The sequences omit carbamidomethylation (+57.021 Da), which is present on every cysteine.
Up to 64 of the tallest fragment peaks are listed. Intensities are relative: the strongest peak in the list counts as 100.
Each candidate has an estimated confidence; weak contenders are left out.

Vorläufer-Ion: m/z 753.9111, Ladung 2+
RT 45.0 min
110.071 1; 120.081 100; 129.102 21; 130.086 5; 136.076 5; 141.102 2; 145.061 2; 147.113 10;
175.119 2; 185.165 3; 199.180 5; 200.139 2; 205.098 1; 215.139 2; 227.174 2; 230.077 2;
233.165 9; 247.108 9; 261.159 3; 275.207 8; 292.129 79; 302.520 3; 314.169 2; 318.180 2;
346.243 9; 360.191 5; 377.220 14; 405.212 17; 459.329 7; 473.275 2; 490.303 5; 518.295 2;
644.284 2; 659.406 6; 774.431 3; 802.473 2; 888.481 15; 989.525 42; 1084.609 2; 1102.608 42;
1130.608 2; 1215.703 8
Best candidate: SGFILTNDAELAKK
Match confidence: 0.99
Modifications: none
Formula: C67H111N17O22
Monoisotopic mass: 1505.8090 Da
Share of listed intensity explained: 91%
Bond coverage: 11 of 13
Observed mass: 1505.808 Da
Order taken from the database: S1-G2, A9-E10
Fragment annotation:
120.081 → F immonium
292.129 → b(3)
989.525 → y(9)
1102.608 → y(10)
129.102 → y(1)-H2O
405.212 → b(4)
888.481 → y(8)
377.220 → a(4)
147.113 → y(1)
233.165 → int(FI-CO)
346.243 → y(3)
1215.703 → y(11)
275.207 → y(2)
459.329 → y(4)
659.406 → y(6)
490.303 → a(5)
130.086 → y(1)-NH3
199.180 → int(IL-CO)
774.431 → y(7)
261.159 → int(FI)
200.139 → int(AK)
227.174 → int(IL)
230.077 → int(ND)
518.295 → b(5)
215.139 → int(LT)
314.169 → int(AEL)
318.180 → int(GFI)
145.061 → b(2)
205.098 → int(GF)

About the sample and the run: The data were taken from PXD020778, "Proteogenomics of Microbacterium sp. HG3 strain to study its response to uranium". The sample under study is from Microbacterium sp. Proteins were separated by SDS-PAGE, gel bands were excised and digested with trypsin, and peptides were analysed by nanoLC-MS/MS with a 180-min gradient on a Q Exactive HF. Peptides were produced with trypsin as the protease. Tandem mass spectra were obtained on Q Exactive HF.